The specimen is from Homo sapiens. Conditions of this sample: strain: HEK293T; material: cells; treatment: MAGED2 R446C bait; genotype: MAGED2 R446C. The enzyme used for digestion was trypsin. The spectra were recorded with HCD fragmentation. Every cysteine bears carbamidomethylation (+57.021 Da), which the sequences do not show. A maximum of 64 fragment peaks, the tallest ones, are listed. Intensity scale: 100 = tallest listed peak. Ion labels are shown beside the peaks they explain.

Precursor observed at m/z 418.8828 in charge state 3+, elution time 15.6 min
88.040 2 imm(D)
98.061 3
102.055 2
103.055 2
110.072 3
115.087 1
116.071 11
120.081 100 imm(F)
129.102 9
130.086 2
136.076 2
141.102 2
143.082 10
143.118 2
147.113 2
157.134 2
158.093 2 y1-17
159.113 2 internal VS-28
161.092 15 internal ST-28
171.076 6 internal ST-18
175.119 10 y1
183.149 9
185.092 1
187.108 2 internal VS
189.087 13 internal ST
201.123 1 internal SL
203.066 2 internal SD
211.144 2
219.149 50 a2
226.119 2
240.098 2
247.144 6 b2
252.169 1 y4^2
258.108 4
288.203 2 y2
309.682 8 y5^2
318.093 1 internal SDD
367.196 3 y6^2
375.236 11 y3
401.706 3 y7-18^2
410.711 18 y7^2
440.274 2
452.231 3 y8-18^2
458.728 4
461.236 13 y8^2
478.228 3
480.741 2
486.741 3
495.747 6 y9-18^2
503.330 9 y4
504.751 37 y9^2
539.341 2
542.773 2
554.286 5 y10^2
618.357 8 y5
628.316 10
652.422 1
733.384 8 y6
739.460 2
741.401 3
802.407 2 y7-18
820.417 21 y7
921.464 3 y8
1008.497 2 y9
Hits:
1) FVSTSDDKSLR (0.99)
Chemical formula: C53H87N15O20 | Monoisotopic mass: 1253.6252 Da | Explained intensity: 78% | Protein match: Pre-mRNA-processing factor 17 (CDC40, O60508) | Protein's organism: Homo sapiens